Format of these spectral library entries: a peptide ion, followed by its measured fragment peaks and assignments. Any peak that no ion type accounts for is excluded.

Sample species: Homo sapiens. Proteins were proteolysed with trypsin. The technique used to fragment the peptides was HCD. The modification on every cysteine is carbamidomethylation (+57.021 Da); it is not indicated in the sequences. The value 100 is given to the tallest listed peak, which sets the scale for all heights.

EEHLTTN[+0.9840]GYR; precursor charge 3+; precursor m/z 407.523
395.204,100 y3;
510.231,91 y4;
378.141,85 b3-H2O;
175.119,36 y1;
136.076,27 immonium Y;
396.151,25 b3;
338.182,24 y2;
491.224,22 b4-H2O;
493.205,20 y4-NH3;
611.278,19 y5;
110.071,14 immonium H;
592.273,14 b5-H2O;
251.150,12 internal-HL;
492.220,10 y4-H2O;
158.093,10 y1-NH3;
378.173,8 y3-NH3;
321.156,8 y2-NH3;
267.109,8 internal-EH;
249.098,8 internal-EH-H2O;
217.082,6 internal-TN[+0.9840]
Match confidence: 95%

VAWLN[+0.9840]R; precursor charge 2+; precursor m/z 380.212
589.312,100 y4;
660.349,60 y5;
403.232,48 y3;
175.120,48 y1;
143.119,43 a2;
159.092,37 immonium W;
286.646,27 y4-NH3++;
171.114,22 b2;
272.175,14 internal-WL-CO;
290.147,13 y2;
258.125,10 internal-AW;
273.121,10 y2-NH3;
386.204,7 y3-NH3;
230.131,5 internal-AW-CO;
158.093,5 y1-NH3;
572.287,5 y4-NH3;
295.161,2 y4++;
300.171,1 internal-WL;
229.120,1 internal-LN[+0.9840]
Match confidence: 99%